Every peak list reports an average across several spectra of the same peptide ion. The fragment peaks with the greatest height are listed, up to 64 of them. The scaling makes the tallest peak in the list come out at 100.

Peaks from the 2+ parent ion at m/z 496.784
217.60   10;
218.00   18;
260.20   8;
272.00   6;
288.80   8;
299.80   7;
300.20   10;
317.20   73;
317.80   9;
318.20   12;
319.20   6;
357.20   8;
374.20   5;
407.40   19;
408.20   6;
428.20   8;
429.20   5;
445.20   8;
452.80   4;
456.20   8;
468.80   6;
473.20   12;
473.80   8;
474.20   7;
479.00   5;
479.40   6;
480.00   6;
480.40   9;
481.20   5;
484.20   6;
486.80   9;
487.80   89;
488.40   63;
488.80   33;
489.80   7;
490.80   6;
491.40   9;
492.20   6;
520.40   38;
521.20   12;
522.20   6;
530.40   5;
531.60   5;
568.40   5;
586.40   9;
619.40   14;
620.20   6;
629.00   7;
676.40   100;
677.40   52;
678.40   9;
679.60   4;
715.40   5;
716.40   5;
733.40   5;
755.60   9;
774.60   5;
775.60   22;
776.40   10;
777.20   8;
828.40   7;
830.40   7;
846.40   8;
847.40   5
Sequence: C(cam)GVGVIFIK
Probability: 99%
Share of listed intensity explained: 57%
Bond coverage: 7 of 8
Fragment ions:
217.60   10 ?;
218.00   18 b2;
260.20   8 y2;
272.00   6 ?;
288.80   8 ?;
299.80   7 ?;
300.20   10 ?;
317.20   73 b3;
317.80   9 ?;
318.20   12 ?;
319.20   6 ?;
357.20   8 ?;
374.20   5 b4;
407.40   19 y3;
408.20   6 y3 13C;
428.20   8 ?;
429.20   5 ?;
445.20   8 ?;
452.80   4 ?;
456.20   8 ?;
468.80   6 ?;
473.20   12 b5;
473.80   8 ?;
474.20   7 ?;
479.00   5 ?;
479.40   6 ?;
480.00   6 ?;
480.40   9 ?;
481.20   5 ?;
484.20   6 ?;
486.80   9 ?;
487.80   89 precursor-H2O^2;
488.40   63 ?;
488.80   33 ?;
489.80   7 ?;
490.80   6 ?;
491.40   9 ?;
492.20   6 ?;
520.40   38 y4;
521.20   12 ?;
522.20   6 ?;
530.40   5 ?;
531.60   5 ?;
568.40   5 b6-H2O;
586.40   9 b6;
619.40   14 y5;
620.20   6 ?;
629.00   7 ?;
676.40   100 y6;
677.40   52 y6 13C;
678.40   9 ?;
679.60   4 ?;
715.40   5 b7-H2O;
716.40   5 ?;
733.40   5 b7;
755.60   9 ?;
774.60   5 ?;
775.60   22 y7;
776.40   10 y7 13C;
777.20   8 ?;
828.40   7 b8-H2O;
830.40   7 ?;
846.40   8 b8;
847.40   5 b8 13C

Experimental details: Biological source: Danio rerio. Precursor fragmentation: CID. Fragment m/z values are accurate only to about 0.5.